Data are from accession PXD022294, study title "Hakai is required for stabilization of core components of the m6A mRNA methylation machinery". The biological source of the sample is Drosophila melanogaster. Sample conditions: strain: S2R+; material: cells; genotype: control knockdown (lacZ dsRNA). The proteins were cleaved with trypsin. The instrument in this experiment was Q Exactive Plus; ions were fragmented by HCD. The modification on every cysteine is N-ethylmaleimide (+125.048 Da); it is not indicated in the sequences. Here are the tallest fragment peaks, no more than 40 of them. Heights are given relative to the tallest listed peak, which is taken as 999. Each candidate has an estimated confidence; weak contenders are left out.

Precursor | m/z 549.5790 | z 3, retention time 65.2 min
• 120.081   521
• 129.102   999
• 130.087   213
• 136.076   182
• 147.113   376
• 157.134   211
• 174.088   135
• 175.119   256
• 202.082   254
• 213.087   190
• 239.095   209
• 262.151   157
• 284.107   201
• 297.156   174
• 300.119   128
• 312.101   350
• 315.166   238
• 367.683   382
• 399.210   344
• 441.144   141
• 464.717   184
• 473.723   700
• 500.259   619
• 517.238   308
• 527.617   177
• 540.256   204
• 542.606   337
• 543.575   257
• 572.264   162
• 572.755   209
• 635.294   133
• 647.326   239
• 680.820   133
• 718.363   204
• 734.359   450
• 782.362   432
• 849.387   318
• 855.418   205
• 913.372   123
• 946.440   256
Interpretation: CKEQSPDSFTHSR
Estimated probability: 98%
Alternatives: none
Matched intensity: 53% | Backbone bonds with an ion: 9 of 12 | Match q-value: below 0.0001 | Protein match: Gem-associated protein 5 (rig, Q86BY9) | Protein's organism: Drosophila melanogaster | Measured neutral mass: 1645.715 Da | Residues the ladder does not order: C1-Q4
Fragment ions:
• 120.081   521 imm F
• 129.102   999 ?
• 130.087   213 ?
• 136.076   182 ?
• 147.113   376 ?
• 157.134   211 ?
• 174.088   135 ?
• 175.119   256 y1+
• 202.082   254 ?
• 213.087   190 internal PD
• 239.095   209 ?
• 262.151   157 y2+
• 284.107   201 ?
• 297.156   174 ?
• 300.119   128 internal SPD
• 312.101   350 ?
• 315.166   238 y5-H2O++
• 367.683   382 y6++
• 399.210   344 y3+
• 441.144   141 ?
• 464.717   184 y8-H2O++
• 473.723   700 y8++
• 500.259   619 y4+
• 517.238   308 y9++
• 527.617   177 ?
• 540.256   204 ?
• 542.606   337 ?
• 543.575   257 precursor-H2O+++
• 572.264   162 y10-H2O++
• 572.755   209 y10-NH3++
• 635.294   133 ?
• 647.326   239 y5+
• 680.820   133 ?
• 718.363   204 ?
• 734.359   450 y6+
• 782.362   432 ?
• 849.387   318 y7+
• 855.418   205 ?
• 913.372   123 b7+
• 946.440   256 y8+